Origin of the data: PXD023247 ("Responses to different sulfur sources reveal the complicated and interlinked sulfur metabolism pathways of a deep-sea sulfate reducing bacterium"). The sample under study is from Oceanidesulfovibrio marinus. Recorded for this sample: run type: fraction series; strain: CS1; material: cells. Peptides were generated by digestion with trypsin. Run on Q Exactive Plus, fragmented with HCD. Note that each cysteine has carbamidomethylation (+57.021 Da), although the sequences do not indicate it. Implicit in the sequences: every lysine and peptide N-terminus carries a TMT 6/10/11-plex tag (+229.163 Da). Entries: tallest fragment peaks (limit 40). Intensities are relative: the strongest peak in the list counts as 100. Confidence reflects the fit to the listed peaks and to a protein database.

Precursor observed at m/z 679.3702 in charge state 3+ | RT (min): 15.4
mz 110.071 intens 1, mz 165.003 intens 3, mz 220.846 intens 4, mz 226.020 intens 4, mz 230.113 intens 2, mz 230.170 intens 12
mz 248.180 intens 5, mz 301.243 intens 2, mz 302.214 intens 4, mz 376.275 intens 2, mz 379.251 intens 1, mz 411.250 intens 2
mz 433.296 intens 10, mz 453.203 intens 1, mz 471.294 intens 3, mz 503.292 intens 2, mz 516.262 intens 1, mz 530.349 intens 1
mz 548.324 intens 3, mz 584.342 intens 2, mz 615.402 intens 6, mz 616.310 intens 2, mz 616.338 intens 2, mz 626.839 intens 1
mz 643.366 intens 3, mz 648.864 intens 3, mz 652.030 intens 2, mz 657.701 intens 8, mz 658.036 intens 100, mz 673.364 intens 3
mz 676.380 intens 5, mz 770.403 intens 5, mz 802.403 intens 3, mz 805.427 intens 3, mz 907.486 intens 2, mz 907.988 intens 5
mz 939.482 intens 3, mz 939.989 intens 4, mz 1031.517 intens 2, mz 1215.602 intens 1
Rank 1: SM[+15.9949]KPSPEEGADGK
Probability correct: 0.99
Mods: oxidation on M2
Molecular formula: C78[13C]12H149N18[15N]3O29S
Calculated mass: 2035.0864 Da
Matched intensity: 65%
Cleavages seen: 7 of 12
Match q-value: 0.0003
Protein: Beta sliding clamp (DQK91_03980, A0A6P1ZNG6)
Position in protein: 159-171
Taxon: Oceanidesulfovibrio marinus
Observed mass: 2035.089 Da
Termini: one end was not made by the enzyme
Peak assignments:
mz,ion
376.275,y1
433.296,y2
548.324,y3
676.380,y5
805.427,y6
1031.517,y8
516.262,y8 2+
1215.602,y10
411.250,b3 2+
503.292,b5 2+
616.338,b7 2+
802.403,b11 2+
658.036,precursor-CH4SO 3+
673.364,precursor-H2O 3+
230.170,intact tag